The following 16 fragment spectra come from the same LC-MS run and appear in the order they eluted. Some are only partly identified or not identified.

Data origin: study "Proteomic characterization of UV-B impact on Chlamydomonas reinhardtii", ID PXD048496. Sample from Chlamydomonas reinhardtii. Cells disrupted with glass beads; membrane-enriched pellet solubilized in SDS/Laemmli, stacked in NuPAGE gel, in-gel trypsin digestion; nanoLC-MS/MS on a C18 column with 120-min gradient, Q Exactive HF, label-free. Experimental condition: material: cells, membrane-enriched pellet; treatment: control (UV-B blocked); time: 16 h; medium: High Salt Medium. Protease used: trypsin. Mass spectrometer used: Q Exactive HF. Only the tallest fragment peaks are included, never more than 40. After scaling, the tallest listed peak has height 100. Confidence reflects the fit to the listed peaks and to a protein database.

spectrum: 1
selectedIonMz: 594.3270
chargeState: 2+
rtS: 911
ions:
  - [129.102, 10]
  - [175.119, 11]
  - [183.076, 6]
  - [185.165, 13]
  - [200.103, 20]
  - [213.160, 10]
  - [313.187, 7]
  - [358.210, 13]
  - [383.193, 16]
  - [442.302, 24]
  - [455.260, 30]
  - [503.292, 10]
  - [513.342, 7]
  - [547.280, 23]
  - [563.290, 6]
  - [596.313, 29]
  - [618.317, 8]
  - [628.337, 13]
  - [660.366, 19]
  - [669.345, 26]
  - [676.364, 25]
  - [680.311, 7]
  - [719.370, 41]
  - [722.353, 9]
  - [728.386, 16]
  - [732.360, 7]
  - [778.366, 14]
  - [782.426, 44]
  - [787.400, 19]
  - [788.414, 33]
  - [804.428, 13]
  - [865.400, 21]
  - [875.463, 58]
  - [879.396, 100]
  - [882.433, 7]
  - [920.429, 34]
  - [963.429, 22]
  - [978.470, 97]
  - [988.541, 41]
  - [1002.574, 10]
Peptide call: AQLAQM[Dioxidation]APVVK - probable, 90%
Monoisotopic mass: 1186.6380 Da
Mass error: +1.2 ppm
Observed mass: 1186.639 Da
Assigned peaks:
y4+ 442.302
y5+ 513.342
y6+ 676.364
y7+ 804.428
y8+ 875.463
y9+ 988.541
b2+ 200.103
b3+ 313.187
y1-H2O+ 129.102
y7-NH3+ 787.400
b2-NH3+ 183.076

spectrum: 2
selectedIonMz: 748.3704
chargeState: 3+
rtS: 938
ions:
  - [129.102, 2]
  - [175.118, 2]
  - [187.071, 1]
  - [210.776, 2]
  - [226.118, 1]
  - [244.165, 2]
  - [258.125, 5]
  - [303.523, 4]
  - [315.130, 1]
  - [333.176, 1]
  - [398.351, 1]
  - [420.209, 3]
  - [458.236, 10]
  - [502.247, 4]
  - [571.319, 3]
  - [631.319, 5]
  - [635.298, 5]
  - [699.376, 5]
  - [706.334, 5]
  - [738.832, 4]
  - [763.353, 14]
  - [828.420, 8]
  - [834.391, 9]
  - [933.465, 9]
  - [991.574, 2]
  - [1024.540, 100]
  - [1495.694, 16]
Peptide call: TAAEAEAPQGGGAVVVAGAGSASGEK selected as M+1 - probable, 90%
Monoisotopic mass: 2241.0873 Da
Observed mass: 2242.089 Da (M+1 peak)
Assigned peaks:
y3+ 333.176
y4+ 420.209
y7+ 635.298
y8+ 706.334
y9+ 763.353
y10+ 834.391
y11+ 933.465
y1-H2O+ 129.102
y11-H2O++ 458.236
b3-H2O+ 226.118

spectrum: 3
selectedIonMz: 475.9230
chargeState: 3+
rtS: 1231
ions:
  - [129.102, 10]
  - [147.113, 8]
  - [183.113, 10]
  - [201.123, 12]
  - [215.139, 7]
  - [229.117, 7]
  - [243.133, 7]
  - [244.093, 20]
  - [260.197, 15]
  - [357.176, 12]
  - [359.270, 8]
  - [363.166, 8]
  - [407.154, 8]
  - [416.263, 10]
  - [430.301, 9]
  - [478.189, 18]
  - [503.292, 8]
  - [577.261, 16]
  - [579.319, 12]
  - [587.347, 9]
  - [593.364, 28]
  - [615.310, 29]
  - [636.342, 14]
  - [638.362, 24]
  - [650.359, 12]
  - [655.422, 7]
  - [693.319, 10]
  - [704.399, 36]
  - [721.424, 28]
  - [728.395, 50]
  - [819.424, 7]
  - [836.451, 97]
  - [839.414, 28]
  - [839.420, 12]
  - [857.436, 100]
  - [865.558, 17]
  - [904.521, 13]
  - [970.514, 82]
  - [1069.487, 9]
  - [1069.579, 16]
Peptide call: LDQVIELN[Ammonia-loss]GGKEK - likely, 70%
Observed mass: 1424.747 Da
Assigned peaks:
y1+ 147.113
y6+ 615.310
y7+ 728.395
y8+ 857.436
y9+ 970.514
y10+ 1069.579
b2+ 229.117
b3+ 357.176
y1-H2O+ 129.102
y8-H2O+ 839.420
a2+ 201.123

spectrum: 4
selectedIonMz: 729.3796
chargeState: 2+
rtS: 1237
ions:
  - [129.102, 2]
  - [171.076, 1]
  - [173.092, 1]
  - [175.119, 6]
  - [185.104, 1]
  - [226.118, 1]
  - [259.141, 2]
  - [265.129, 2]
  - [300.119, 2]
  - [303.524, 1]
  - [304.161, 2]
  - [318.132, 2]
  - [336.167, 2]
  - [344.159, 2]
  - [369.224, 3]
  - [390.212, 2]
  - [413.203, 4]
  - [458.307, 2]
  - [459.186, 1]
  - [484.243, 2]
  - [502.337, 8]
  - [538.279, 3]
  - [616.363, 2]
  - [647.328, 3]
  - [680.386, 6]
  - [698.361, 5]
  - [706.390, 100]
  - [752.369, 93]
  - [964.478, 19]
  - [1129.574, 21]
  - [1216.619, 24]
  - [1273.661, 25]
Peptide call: [Formyl]-RPAANVDPYTVAR - possible, 40%
Observed mass: 1456.745 Da
Assigned peaks:
y1+ 175.119
y6+ 706.390
y12+ 1273.661
b1+ 185.104
b5+ 538.279
b7+ 752.369
b2-NH3+ 265.129
b3-NH3+ 336.167

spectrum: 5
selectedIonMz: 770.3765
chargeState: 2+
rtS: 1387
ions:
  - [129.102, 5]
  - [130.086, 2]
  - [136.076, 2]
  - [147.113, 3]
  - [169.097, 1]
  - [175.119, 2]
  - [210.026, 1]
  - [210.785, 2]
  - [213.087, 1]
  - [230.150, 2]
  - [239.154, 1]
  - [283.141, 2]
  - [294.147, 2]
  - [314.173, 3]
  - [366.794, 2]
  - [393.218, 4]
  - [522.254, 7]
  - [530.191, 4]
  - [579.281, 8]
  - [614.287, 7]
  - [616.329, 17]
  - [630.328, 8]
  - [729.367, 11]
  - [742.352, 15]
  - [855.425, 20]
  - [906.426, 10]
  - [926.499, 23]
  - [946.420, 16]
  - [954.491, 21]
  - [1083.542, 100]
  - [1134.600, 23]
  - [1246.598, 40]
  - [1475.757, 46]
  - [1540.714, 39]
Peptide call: [Formyl]-SINRDQLVEYM[Oxidation]K - probable, 85%
Monoisotopic mass: 1538.7399 Da
Mass error: -0.9 ppm
Observed mass: 1538.738 Da
Assigned peaks:
y1+ 147.113
y2+ 294.147
b5+ 614.287
b6+ 742.352
b7+ 855.425
b8+ 954.491
b9+ 1083.542
b10+ 1246.598
y1-H2O+ 129.102
y1-NH3+ 130.086
y2-CH4SO+ 230.150
y4-CH4SO+ 522.254
a8+ 926.499
immonium Y 136.076

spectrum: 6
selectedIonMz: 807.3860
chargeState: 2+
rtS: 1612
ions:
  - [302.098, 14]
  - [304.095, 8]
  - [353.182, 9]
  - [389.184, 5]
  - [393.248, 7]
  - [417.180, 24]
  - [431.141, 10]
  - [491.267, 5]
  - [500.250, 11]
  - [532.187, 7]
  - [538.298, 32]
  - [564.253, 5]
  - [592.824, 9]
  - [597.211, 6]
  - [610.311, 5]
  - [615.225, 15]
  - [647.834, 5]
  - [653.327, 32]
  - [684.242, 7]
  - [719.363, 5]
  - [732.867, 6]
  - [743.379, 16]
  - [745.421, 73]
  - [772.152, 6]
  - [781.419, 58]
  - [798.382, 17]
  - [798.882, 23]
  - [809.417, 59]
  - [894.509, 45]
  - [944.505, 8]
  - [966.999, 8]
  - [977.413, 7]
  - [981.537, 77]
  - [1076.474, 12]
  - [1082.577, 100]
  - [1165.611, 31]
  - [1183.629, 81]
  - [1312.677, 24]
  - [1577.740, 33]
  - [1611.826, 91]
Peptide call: [Formyl]-SGEETTSLKDYVTR - likely, 80%
Observed mass: 1612.757 Da
Assigned peaks:
y4+ 538.298
y5+ 653.327
y6+ 781.419
y7+ 894.509
y8+ 981.537
y8++ 491.267
y9+ 1082.577
y10+ 1183.629
y11+ 1312.677
b3+ 302.098
b4+ 431.141
b5+ 532.187
b10+ 1076.474
y10-H2O+ 1165.611
y11-H2O++ 647.834
b6-H2O+ 615.225
precursor-H2O++ 798.382
precursor-NH3++ 798.882

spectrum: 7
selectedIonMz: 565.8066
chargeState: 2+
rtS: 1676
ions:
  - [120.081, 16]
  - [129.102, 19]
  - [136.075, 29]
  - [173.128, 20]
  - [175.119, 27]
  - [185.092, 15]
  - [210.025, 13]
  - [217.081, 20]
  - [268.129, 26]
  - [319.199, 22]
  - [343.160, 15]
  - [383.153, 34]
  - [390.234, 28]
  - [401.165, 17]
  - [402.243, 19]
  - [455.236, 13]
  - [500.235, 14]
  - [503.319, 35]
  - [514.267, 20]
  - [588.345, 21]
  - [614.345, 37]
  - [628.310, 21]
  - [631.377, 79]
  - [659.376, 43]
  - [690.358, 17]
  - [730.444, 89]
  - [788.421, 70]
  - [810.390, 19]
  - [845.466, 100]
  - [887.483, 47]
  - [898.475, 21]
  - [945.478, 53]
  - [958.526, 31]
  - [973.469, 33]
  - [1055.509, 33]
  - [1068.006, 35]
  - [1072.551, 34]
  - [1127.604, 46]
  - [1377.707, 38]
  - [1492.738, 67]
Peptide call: [Formyl]-GVTDVQLATAK - probable, 85%
Monoisotopic mass: 1129.5979 Da
Mass error: +0.7 ppm
Observed mass: 1129.599 Da
Assigned peaks:
y3+ 319.199
y4+ 390.234
y5+ 503.319
y6+ 631.377
y7+ 730.444
y8+ 845.466
b2+ 185.092
b4+ 401.165
b5+ 500.235
y1-H2O+ 129.102
y6-NH3+ 614.345
b3-H2O+ 268.129
b4-H2O+ 383.153
int. DVQ 343.160

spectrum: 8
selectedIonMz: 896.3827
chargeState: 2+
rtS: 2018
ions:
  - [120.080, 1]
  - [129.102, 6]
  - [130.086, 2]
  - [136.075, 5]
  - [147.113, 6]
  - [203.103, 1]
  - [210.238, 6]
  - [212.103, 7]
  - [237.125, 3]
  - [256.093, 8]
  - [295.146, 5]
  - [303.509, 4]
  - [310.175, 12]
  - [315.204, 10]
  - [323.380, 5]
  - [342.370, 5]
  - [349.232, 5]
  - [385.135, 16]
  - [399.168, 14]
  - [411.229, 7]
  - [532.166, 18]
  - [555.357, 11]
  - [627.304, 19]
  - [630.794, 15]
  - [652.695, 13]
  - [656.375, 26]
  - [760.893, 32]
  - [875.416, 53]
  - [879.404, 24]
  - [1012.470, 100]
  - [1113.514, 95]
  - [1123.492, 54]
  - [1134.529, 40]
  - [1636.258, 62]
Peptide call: TN[Ammonia-loss]GEM[Oxidation]FTHTFSETYK - likely, 70%
Observed mass: 1790.751 Da
Assigned peaks:
y1+ 147.113
y2+ 310.175
y3+ 411.229
y5+ 627.304
y7+ 875.416
y8+ 1012.470
y9+ 1113.514
y10++ 630.794
b3+ 256.093
b4+ 385.135
b5+ 532.166
y1-H2O+ 129.102
y1-NH3+ 130.086
immonium F 120.080
immonium Y 136.075

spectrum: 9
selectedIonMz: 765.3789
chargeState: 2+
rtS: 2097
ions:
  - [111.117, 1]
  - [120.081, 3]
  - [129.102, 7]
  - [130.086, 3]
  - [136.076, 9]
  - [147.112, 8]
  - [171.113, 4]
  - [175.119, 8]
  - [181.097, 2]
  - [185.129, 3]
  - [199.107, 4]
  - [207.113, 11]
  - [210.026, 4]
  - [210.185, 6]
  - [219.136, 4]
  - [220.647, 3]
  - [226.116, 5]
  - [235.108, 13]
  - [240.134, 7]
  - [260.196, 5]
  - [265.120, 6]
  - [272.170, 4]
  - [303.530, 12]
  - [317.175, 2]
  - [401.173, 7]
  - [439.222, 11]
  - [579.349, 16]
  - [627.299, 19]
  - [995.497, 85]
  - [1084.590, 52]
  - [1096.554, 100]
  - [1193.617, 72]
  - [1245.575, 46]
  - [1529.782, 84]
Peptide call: AYTPTSDDVGYVLK selected as M+1 - confident, 99%
Monoisotopic mass: 1527.7457 Da
Observed mass: 1528.743 Da (M+1 peak)
Assigned peaks:
y1+ 147.112
y2+ 260.196
y5+ 579.349
y9+ 995.497
y10+ 1096.554
y11+ 1193.617
b2+ 235.108
y1-H2O+ 129.102
y1-NH3+ 130.086
a2+ 207.113
int. TP-CO 171.113
int. TP-H2O 181.097
int. TP 199.107
int. YT 265.120
immonium Y 136.076

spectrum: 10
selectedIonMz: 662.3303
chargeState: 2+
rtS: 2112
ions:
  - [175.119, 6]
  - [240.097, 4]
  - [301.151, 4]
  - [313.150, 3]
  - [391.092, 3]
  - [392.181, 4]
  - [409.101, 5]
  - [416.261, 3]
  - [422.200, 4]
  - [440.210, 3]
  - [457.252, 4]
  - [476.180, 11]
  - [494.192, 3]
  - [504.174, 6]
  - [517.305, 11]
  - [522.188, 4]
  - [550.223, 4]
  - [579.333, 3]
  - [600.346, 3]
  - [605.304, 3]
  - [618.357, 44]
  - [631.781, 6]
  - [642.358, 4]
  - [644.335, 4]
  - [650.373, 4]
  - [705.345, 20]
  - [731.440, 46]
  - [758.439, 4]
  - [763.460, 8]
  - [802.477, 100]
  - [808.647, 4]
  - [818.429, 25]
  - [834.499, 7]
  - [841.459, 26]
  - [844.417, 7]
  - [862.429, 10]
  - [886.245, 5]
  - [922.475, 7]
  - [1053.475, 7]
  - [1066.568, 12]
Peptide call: EQC[Trioxidation]LALTTQLR - probable, 90%
Monoisotopic mass: 1322.6500 Da
Mass error: -3.0 ppm
Observed mass: 1322.646 Da
Assigned peaks:
y1+ 175.119
y3+ 416.261
y4+ 517.305
y5+ 618.357
y6+ 731.440
y7+ 802.477
b3+ 409.101
b4+ 522.188
y5-H2O+ 600.346
b2-H2O+ 240.097
b3-H2O+ 391.092
b4-H2O+ 504.174
a4+ 494.192

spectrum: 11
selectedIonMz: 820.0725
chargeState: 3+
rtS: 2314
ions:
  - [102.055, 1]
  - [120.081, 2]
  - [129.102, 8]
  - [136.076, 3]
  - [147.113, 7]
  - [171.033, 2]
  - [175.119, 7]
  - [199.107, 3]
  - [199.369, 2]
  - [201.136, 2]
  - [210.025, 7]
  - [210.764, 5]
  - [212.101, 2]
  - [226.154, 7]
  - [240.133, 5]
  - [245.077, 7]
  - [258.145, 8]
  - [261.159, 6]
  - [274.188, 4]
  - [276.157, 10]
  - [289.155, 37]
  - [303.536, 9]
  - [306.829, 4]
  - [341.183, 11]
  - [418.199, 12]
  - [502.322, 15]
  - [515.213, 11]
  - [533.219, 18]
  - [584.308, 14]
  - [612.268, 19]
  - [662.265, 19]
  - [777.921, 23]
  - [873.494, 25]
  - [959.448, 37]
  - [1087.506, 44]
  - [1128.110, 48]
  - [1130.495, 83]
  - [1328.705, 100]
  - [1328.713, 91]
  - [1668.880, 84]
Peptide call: [Formyl]-FLEDEQPKDPEQTKQDLIEK - likely, 80%
Observed mass: 2457.196 Da
Assigned peaks:
y1+ 147.113
y2+ 276.157
y4+ 502.322
y7+ 873.494
y11+ 1328.705
y14+ 1668.880
b2+ 289.155
b3+ 418.199
b4+ 533.219
b5+ 662.265
b9+ 1130.495
y1-H2O+ 129.102
y2-H2O+ 258.145
b4-H2O+ 515.213
a2+ 261.159
int. PK 226.154
int. ED 245.077
int. PKD 341.183
immonium E 102.055
immonium F 120.081

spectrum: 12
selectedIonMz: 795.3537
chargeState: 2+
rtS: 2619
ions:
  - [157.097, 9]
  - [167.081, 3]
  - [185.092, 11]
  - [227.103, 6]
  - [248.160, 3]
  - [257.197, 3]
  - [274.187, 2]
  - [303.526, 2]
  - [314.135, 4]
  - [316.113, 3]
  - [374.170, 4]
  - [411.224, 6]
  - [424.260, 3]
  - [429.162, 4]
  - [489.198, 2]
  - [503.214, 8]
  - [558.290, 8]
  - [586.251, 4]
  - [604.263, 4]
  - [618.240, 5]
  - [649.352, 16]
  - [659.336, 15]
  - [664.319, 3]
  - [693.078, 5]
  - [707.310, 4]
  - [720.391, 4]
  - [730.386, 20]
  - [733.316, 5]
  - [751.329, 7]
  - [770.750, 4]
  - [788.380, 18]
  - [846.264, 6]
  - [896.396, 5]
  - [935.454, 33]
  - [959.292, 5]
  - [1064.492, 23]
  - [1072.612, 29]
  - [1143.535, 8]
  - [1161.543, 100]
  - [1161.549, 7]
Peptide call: [Acetyl]-AAEDPEFETFYTK - probable, 85%
Monoisotopic mass: 1588.6933 Da
Mass error: -0.3 ppm
Observed mass: 1588.693 Da
Assigned peaks:
y2+ 248.160
y3+ 411.224
y4+ 558.290
y5+ 659.336
y6+ 788.380
y7+ 935.454
y8+ 1064.492
y9+ 1161.549
b2+ 185.092
b3+ 314.135
b4+ 429.162
y9-H2O+ 1143.535
b2-H2O+ 167.081
a2+ 157.097
int. AED 316.113
int. PEF 374.170
int. DPEF 489.198
int. PEFE 503.214
int. PEFET 604.263
int. PEFETF 751.329

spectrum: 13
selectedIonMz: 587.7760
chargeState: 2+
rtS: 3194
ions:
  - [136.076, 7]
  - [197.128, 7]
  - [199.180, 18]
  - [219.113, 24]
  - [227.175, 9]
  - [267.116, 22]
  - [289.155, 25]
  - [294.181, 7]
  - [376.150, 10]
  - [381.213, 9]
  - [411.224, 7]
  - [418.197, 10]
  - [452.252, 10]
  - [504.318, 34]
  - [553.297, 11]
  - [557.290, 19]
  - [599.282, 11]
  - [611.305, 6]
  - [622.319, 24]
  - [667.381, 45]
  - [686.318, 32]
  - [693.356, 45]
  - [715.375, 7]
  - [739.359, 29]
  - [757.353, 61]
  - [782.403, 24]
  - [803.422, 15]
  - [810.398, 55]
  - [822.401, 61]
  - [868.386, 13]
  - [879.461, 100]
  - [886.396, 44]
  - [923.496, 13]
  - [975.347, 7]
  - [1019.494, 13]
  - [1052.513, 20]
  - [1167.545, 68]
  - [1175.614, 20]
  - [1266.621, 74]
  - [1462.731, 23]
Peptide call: [Formyl]-FLEASM[Oxidation]AYAK - likely, 75%
Observed mass: 1173.537 Da
Assigned peaks:
y3+ 381.213
y4+ 452.252
y5+ 599.282
y6+ 686.318
y7+ 757.353
y8+ 886.396
b2+ 289.155
b3+ 418.197
y6-CH4SO+ 622.319
y7-CH4SO+ 693.356
y8-CH4SO+ 822.401
y8-H2O+ 868.386
immonium Y 136.076

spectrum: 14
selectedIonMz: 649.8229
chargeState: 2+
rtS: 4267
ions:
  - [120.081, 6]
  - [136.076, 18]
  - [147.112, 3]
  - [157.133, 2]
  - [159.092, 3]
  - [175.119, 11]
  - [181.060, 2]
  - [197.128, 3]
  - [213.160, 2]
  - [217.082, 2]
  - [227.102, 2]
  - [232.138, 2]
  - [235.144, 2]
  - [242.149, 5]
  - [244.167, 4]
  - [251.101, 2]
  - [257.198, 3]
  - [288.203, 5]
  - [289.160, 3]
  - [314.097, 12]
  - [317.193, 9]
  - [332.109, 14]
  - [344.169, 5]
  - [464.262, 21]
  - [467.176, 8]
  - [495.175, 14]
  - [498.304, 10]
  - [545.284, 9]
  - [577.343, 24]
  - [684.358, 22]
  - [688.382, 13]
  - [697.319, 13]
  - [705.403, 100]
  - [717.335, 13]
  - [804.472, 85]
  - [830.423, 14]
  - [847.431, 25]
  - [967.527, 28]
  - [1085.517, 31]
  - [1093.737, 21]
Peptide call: [Formyl]-TSDYVQLFAAR - probable, 90%
Monoisotopic mass: 1297.6303 Da
Mass error: +0.8 ppm
Observed mass: 1297.631 Da
Assigned peaks:
y1+ 175.119
y3+ 317.193
y4+ 464.262
y5+ 577.343
y6+ 705.403
y7+ 804.472
y8+ 967.527
b2+ 217.082
b3+ 332.109
b4+ 495.175
y6-NH3+ 688.382
b3-H2O+ 314.097
a4+ 467.176
int. QL 242.149
immonium F 120.081
immonium Y 136.076

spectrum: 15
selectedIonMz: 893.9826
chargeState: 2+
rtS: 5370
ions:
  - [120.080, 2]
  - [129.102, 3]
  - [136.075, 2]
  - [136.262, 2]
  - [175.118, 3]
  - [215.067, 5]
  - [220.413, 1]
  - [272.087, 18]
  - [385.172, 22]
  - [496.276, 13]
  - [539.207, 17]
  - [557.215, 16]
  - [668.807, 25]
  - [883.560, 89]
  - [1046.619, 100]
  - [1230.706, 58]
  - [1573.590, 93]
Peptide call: [Formyl]-EGGLGDLAYPLVADLKK - possible, 40%
Observed mass: 1785.951 Da
Assigned peaks:
y8+ 883.560
y9+ 1046.619
b2+ 215.067
b3+ 272.087
b4+ 385.172
b6+ 557.215
y1-H2O+ 129.102
b6-H2O+ 539.207
int. PLVAD 496.276
immonium Y 136.075

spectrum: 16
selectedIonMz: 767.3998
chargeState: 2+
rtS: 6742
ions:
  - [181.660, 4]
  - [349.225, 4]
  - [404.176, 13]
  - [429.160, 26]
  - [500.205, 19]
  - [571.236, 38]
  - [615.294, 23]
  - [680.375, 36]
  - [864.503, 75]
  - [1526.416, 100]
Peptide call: [Formyl]-DVADAAVALAYLGTR - possible, 40%
Observed mass: 1532.785 Da
Assigned peaks:
y6+ 680.375
y8+ 864.503
b4+ 429.160
b5+ 500.205
b6+ 571.236